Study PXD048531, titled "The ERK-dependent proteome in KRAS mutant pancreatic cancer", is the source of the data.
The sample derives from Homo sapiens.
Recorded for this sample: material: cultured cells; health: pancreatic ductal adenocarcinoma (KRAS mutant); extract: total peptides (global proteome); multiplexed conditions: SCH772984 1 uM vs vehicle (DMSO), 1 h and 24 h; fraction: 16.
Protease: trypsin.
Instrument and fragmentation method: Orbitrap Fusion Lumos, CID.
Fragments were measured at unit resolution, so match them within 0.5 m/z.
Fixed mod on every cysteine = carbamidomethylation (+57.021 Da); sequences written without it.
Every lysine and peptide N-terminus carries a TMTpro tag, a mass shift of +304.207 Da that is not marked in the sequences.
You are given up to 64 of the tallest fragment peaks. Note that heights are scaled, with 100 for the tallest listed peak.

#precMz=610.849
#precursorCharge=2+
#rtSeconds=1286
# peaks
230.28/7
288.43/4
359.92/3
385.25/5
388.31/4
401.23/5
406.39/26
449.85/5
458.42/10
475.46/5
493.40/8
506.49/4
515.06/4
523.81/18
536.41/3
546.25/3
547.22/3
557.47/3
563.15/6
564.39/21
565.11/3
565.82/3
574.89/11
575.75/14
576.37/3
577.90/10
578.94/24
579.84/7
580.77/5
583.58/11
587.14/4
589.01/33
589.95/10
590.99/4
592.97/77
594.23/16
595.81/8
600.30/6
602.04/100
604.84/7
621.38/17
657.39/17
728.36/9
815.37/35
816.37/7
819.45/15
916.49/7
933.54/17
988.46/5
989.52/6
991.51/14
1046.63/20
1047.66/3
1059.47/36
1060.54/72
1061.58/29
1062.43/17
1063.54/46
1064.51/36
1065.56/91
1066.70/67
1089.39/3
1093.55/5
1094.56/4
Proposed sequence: TSAGPTNLR
Confidence: secure
Close rivals: n/a
Molecular formula: C45[13C]7H90N14[15N]2O17
Calculated monoisotopic mass: 1219.6845 Da
Intensity explained: 30%
Bonds covered: 7 of 8
Taxon: Homo sapiens
Observed mass: 1219.683 Da
Residues the ladder does not order: P5-T6
Assignments: y3-NH3+ at 385.25, b1+ at 406.39, b2-H2O+ at 475.46, b2+ at 493.40, a3+ at 536.41, b3+ at 564.39, y5+ at 600.30, p-H2O++ at 602.04, b4+ at 621.38, y6+ at 657.39, y7+ at 728.36, y8+ at 815.37, y8+ 13C at 816.37, b6+ at 819.45, b7-NH3+ at 916.49, b7+ at 933.54, b8+ at 1046.63, b8+ 13C at 1047.66